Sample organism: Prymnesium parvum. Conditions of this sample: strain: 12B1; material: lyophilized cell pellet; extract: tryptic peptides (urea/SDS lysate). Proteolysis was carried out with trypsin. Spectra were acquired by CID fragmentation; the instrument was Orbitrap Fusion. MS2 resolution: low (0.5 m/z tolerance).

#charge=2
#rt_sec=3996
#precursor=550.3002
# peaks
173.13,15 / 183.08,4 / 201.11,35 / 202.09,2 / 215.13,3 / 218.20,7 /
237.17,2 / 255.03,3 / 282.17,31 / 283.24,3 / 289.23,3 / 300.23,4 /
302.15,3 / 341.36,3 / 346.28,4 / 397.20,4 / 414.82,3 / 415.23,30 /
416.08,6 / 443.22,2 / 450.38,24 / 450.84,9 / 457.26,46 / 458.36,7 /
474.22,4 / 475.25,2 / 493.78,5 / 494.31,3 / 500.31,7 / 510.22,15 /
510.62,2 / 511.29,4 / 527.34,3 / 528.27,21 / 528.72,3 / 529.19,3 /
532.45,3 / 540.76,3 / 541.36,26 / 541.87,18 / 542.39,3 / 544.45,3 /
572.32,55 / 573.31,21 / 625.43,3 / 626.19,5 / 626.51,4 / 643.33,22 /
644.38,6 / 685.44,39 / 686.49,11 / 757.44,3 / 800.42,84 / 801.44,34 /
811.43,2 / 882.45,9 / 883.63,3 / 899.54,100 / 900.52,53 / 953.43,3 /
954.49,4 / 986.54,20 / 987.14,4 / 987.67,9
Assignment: ISVDLDPAAAK (almost certain)
Molecular formula: C48H82N12O17; Matched intensity: 86%; Source protein: DUF6815 domain-containing protein (AB1Y20_002247, A0AB34J8L2); Species: Prymnesium parvum; Observed mass: 1098.586 Da; Termini: one end was not made by the enzyme; Order taken from the database: P7-A8
Peak assignments: 218.20 -> y2 +AK, 289.23 -> y3 +A, 457.26 -> y5 +PA, 572.32 -> y6 +D, 685.44 -> y7 +L, 800.42 -> y8 +D, 899.54 -> y9 +V, 450.38 -> y9(2+), 986.54 -> y10 +S, 493.78 -> y10(2+), 201.11 -> b2 +IS, 300.23 -> b3 +V, 415.23 -> b4 +D, 528.27 -> b5 +L, 643.33 -> b6 +D, 811.43 -> b8 +PA, 882.45 -> b9 +A, 953.43 -> b10 +A, 183.08 -> b2-H2O, 282.17 -> b3-H2O, 397.20 -> b4-H2O, 510.22 -> b5-H2O, 625.43 -> b6-H2O, 173.13 -> a2, 500.31 -> a5, 541.36 -> precursor-H2O(2+), 416.08 -> b4 M+1, 458.36 -> y5 M+1, 573.31 -> y6 M+1, 644.38 -> b6 M+1, 686.49 -> y7 M+1, 801.44 -> y8 M+1, 883.63 -> b9 M+1, 900.52 -> y9 M+1